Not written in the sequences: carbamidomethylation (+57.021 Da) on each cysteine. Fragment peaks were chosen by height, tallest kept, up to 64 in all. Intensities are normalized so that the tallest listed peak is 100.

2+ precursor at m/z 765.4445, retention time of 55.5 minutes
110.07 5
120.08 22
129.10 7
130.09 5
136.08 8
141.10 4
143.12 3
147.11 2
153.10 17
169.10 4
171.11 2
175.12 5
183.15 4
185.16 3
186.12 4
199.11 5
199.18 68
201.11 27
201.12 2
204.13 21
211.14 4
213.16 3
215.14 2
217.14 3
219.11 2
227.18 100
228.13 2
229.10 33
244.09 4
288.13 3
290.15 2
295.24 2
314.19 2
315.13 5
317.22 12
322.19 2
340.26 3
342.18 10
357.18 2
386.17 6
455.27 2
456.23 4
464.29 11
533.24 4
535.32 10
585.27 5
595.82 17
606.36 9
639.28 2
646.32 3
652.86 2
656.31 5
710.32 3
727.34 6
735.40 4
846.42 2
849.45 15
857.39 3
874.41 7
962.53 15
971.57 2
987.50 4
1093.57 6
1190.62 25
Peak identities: -
Hits: no peptide assigned
Measured neutral mass: 1528.874 Da

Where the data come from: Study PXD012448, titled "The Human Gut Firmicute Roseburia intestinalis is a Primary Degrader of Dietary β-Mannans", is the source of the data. The sample originates from Roseburia intestinalis L1-82. The sample: strain: L1-82; genome: PRJNA30005; medium: YCFA with 0.5% glucose; time: mid-exponential phase. Proteolysis: trypsin. Spectra were recorded on Q Exactive using HCD fragmentation.